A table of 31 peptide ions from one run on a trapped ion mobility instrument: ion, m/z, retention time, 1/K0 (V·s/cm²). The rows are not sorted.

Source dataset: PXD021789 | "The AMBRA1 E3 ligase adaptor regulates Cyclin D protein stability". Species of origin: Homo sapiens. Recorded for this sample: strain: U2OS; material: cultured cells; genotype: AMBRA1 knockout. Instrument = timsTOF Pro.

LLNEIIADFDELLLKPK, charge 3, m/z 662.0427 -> 1/K0 0.954, RT 40.9 min
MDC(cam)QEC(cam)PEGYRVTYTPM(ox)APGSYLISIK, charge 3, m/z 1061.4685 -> 1/K0 1.066, RT 25.0 min
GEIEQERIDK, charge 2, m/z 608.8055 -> 1/K0 0.912, RT 5.1 min
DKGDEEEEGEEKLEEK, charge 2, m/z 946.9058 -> 1/K0 1.095, RT 7.0 min
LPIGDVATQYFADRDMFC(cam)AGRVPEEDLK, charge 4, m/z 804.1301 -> 1/K0 1.009, RT 28.6 min
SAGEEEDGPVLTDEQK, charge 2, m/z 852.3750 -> 1/K0 1.061, RT 10.1 min
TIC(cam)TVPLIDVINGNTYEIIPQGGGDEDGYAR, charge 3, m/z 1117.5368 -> 1/K0 1.117, RT 34.1 min
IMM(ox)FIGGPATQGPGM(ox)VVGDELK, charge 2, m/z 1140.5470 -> 1/K0 1.264, RT 26.6 min
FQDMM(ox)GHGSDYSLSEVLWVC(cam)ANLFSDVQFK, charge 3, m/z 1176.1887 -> 1/K0 1.155, RT 39.7 min
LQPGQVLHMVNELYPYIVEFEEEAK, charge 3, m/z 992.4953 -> 1/K0 1.060, RT 43.5 min
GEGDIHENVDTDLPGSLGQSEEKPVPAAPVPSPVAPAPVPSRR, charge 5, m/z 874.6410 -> 1/K0 1.121, RT 22.3 min
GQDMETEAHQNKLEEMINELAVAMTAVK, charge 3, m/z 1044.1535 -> 1/K0 1.113, RT 38.8 min
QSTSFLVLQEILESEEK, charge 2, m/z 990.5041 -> 1/K0 1.216, RT 34.5 min
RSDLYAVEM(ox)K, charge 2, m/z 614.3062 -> 1/K0 0.935, RT 8.1 min
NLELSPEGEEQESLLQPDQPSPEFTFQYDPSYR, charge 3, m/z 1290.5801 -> 1/K0 1.147, RT 30.3 min
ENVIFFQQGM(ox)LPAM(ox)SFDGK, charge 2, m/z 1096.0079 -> 1/K0 1.223, RT 26.4 min
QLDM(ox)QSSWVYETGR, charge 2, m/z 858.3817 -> 1/K0 1.086, RT 17.1 min
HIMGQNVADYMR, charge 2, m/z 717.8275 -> 1/K0 0.997, RT 15.5 min
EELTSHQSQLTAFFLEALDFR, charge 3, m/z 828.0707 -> 1/K0 1.072, RT 38.4 min
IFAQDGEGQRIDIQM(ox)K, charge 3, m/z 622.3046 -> 1/K0 0.908, RT 14.6 min
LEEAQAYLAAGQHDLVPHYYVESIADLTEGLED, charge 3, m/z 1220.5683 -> 1/K0 1.186, RT 34.8 min
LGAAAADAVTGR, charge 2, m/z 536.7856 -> 1/K0 0.860, RT 10.1 min
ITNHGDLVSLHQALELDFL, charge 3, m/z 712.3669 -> 1/K0 0.908, RT 31.9 min
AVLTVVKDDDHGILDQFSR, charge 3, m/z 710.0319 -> 1/K0 0.951, RT 22.6 min
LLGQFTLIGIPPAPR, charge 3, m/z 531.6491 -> 1/K0 0.857, RT 31.3 min
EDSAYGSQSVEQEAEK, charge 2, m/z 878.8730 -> 1/K0 1.090, RT 9.5 min
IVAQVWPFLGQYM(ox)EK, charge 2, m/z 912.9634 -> 1/K0 1.134, RT 29.7 min
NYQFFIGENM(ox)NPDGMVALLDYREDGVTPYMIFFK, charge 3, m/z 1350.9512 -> 1/K0 1.224, RT 40.6 min
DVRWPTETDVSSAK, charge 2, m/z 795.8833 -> 1/K0 1.039, RT 15.6 min
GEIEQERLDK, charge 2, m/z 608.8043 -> 1/K0 0.912, RT 5.1 min
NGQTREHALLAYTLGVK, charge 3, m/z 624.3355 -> 1/K0 0.906, RT 18.6 min